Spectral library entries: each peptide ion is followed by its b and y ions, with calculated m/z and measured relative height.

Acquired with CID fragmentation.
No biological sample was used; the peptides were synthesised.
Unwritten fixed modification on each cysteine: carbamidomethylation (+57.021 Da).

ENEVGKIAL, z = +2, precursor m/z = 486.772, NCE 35
203.14  18 [y2]
244.09  6 [b2]
316.22  36 [y3]
365.23  2 [y7 2+]
373.14  19 [b3]
385.71  1 [b7 2+]
421.22  11 [b8 2+]
422.25  7 [y8 2+]
444.32  10 [y4]
472.20  10 [b4]
501.34  100 [y5]
529.23  1 [b5]
600.41  32 [y6]
657.32  4 [b6]
729.45  11 [y7]
770.40  9 [b7]
841.44  15 [b8]

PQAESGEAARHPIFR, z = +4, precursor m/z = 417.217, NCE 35
175.12  3 [y1]
226.12  12 [b2]
266.67  100 [y4 2+]
297.16  6 [b3]
299.51  2 [y7 3+]
322.19  26 [y2]
323.19  28 [y8 3+]
335.20  1 [y5 2+]
366.21  5 [y9 3+]
378.85  13 [b11 3+]
385.21  7 [y10 3+]
411.20  7 [b12 3+]
426.20  5 [b4]
435.27  16 [y3]
448.76  13 [y7 2+]
457.24  2 [y12 3+]
480.92  71 [y13 3+]
484.28  47 [y8 2+]
499.24  10 [b10 2+]
513.23  3 [b5]
523.60  8 [y14 3+]
532.32  15 [y4]
548.80  7 [y9 2+]
567.77  71 [b11 2+]
570.25  5 [b6]
577.31  13 [y10 2+]
616.29  1 [b12 2+]
620.83  32 [y11 2+]
669.38  1 [y5]
685.35  7 [y12 2+]
699.29  4 [b7]
720.87  1 [y13 2+]
997.47  2 [b10]

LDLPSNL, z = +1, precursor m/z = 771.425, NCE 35
246.14  1 [y2]
333.18  2 [y3]
342.20  2 [b3]
430.23  100 [y4]
439.26  2 [b4]
526.29  7 [b5]
543.31  22 [y5]
640.33  19 [b6]
658.34  3 [y6]

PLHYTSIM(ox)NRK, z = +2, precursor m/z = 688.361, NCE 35
348.20  12 [b3]
417.26  2 [y3]
511.27  15 [b4]
564.29  10 [y4]
583.29  100 [y9 2+]
612.31  15 [b5]
615.31  17 [b10 2+]
639.83  34 [y10 2+]
677.38  10 [y5]
699.35  5 [b6]
764.41  20 [y6]
812.43  5 [b7]
865.46  37 [y7]
1028.52  44 [y8]
1165.58  5 [y9]

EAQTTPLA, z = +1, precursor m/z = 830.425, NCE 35
300.19  9 [y3]
329.15  2 [b3]
401.24  18 [y4]
430.19  4 [b4]
531.24  100 [b5]
628.29  2 [b6]
630.35  2 [y6]
741.38  28 [b7]

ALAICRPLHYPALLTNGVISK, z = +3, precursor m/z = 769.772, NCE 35
234.14  2 [y2]
256.17  2 [b3]
347.23  2 [y3]
369.25  2 [b4]
446.30  2 [y4]
448.26  2 [b8 2+]
503.32  30 [y5]
508.31  2 [y10 2+]
516.79  38 [b9 2+]
529.28  2 [b5]
556.84  28 [y11 2+]
598.32  100 [b10 2+]
617.36  6 [y6]
638.37  22 [y12 2+]
646.85  4 [b11 2+]
682.37  18 [b12 2+]
685.38  11 [b6]
706.90  5 [y13 2+]
718.41  19 [y7]
738.91  31 [b13 2+]
782.43  2 [b7]
795.45  19 [b14 2+]
811.97  3 [y15 2+]
831.49  21 [y8]
845.98  6 [b15 2+]
890.02  9 [y16 2+]
895.52  8 [b8]
903.00  4 [b16 2+]
931.51  8 [b17 2+]
944.58  14 [y9]
970.03  15 [y17 2+]
981.04  20 [b18 2+]
1015.61  7 [y10]
1026.57  12 [y18 2+]
1032.58  23 [b9]
1037.59  17 [b19 2+]
1062.09  23 [y19 2+]
1081.10  4 [b20 2+]
1112.67  82 [y11]
1118.64  2 [y20 2+]
1195.64  24 [b10]
1275.73  7 [y12]

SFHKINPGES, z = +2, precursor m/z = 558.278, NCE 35
235.09  2 [y2]
372.17  6 [b3]
372.70  1 [y7 2+]
389.17  40 [y4]
412.72  1 [b7 2+]
441.24  74 [b8 2+]
500.26  6 [b4]
503.21  6 [y5]
505.76  100 [b9 2+]
514.76  8 [y9 2+]
613.35  7 [b5]
616.29  1 [y6]
727.39  24 [b6]
744.39  15 [y7]
881.45  14 [y8]